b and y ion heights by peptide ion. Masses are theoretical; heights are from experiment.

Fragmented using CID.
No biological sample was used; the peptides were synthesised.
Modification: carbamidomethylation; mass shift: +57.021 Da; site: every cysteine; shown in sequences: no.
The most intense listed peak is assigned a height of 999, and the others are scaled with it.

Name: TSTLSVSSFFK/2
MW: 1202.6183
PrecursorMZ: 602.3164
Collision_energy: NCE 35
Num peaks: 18
189.087 60 b2
290.135 60 b3
294.181 60 y2
357.695 40 y6(2+)
403.219 120 b4
441.250 100 y3
490.251 140 b5
508.277 140 y9(2+)
528.282 300 y4
551.793 20 y10(2+)
589.319 100 b6
615.314 460 y5
676.351 80 b7
714.382 380 y6
801.414 999 y7
914.498 260 y8
1015.546 420 y9
1057.520 40 b10

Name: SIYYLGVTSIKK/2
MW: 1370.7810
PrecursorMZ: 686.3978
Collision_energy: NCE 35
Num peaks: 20
201.123 30 b2
275.208 40 y2
364.187 170 b3
388.292 20 y3
423.276 20 y8(2+)
475.324 90 y4
504.808 40 y9(2+)
527.250 150 b4
576.372 170 y5
586.340 999 y10(2+)
640.334 60 b5
642.882 40 y11(2+)
675.440 100 y6
697.356 10 b6
732.461 899 y7
796.424 30 b7
845.545 480 y8
897.472 30 b8
1008.609 360 y9
1171.672 330 y10

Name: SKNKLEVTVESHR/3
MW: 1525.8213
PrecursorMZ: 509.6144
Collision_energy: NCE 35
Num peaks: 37
156.593 16 y2(2+)
175.119 82 y1
200.109 16 y3(2+)
216.134 115 b2
229.640 33 b4(2+)
264.630 33 y4(2+)
286.182 16 b5(2+)
312.178 115 y2
314.164 147 y5(2+)
330.177 49 b3
350.703 65 b6(2+)
364.688 229 y6(2+)
399.210 459 y3
400.237 295 b7(2+)
414.222 164 y7(2+)
450.761 295 b8(2+)
458.272 82 b4
478.743 147 y8(2+)
500.295 524 b9(2+)
528.253 999 y4
535.285 65 y9(2+)
564.817 115 b10(2+)
571.356 164 b5
599.333 213 y10(2+)
608.333 115 b11(2+)
627.321 573 y5
656.354 934 y11(2+)
676.862 82 b12(2+)
700.399 180 b6
720.402 33 y12(2+)
728.369 426 y6
799.467 262 b7
827.437 65 y7
900.515 115 b8
956.480 33 y8
999.583 16 b9
1069.564 33 y9

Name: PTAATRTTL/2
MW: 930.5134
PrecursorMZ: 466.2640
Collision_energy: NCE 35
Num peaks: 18
199.108 260 b2
233.150 30 y2
270.145 80 b3
299.669 20 b6(2+)
334.197 10 y3
341.182 90 b4
350.193 30 b7(2+)
400.717 310 b8(2+)
417.738 30 y8(2+)
442.230 20 b5
490.298 80 y4
591.346 280 y5
598.331 50 b6
662.383 370 y6
699.378 40 b7
733.420 999 y7
800.426 50 b8
834.468 280 y8

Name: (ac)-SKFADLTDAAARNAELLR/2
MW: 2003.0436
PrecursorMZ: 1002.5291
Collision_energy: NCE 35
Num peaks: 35
288.203 50 y2
401.287 230 y3
405.213 110 b3
476.250 80 b4
496.240 20 b9(2+)
530.330 230 y4
531.759 50 b10(2+)
542.815 30 y10(2+)
591.277 180 b5
600.328 60 y11(2+)
601.367 170 y5
702.349 40 b13(2+)
704.361 210 b6
707.394 80 y13(2+)
715.410 999 y6
737.868 60 b14(2+)
764.908 50 y14(2+)
802.389 120 b15(2+)
805.409 200 b7
871.511 180 y7
915.473 170 b17(2+)
920.436 390 b8
938.008 190 y17(2+)
942.548 170 y8
991.473 300 b9
1013.585 250 y9
1062.510 559 b10
1133.547 410 b11
1199.649 20 y11
1289.648 50 b12
1300.697 40 y12
1474.729 30 b14
1528.808 10 y14
1829.939 90 b17
1875.008 10 y17

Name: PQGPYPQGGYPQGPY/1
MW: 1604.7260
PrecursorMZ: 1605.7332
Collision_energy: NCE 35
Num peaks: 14
543.256 313 b5
561.267 392 y5
724.330 157 y6
768.367 392 b7
825.389 137 b8
882.410 59 b9
1045.474 842 b10
1063.484 999 y10
1226.548 78 y11
1270.585 548 b12
1323.600 39 y12
1327.607 235 b13
1380.622 431 y13
1424.659 39 b14

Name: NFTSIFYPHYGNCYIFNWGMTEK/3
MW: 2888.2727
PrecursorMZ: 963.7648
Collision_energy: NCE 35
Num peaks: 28
363.166 30 b3
377.203 10 y3
563.282 30 b5
565.265 40 y5
710.351 40 b6
751.344 40 y6
801.346 30 b13(2+)
810.353 10 y13(2+)
865.387 90 y7
873.414 50 b7
882.877 70 b14(2+)
891.884 10 y14(2+)
939.419 110 b15(2+)
1008.940 380 y16(2+)
1012.456 140 y8
1069.975 20 b17(2+)
1090.472 430 y17(2+)
1125.540 70 y9
1163.015 40 b18(2+)
1164.006 999 y18(2+)
1191.526 20 b19(2+)
1220.548 210 y19(2+)
1257.046 30 b20(2+)
1264.064 559 y20(2+)
1288.603 20 y10
1307.570 20 b21(2+)
1314.588 679 y21(2+)
1372.091 20 b22(2+)

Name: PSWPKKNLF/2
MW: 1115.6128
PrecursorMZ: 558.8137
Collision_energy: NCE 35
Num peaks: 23
166.086 110 y1
185.092 30 b2
261.158 20 y4(2+)
279.170 70 y2
325.205 10 y5(2+)
362.711 20 b6(2+)
371.171 70 b3
373.732 40 y6(2+)
393.213 180 y3
419.732 30 b7(2+)
466.771 270 y7(2+)
468.224 60 b4
476.274 999 b8(2+)
510.287 150 y8(2+)
521.308 60 y4
596.319 40 b5
649.403 20 y5
724.414 80 b6
746.456 490 y6
838.457 40 b7
932.535 100 y7
951.541 100 b8
1019.567 30 y8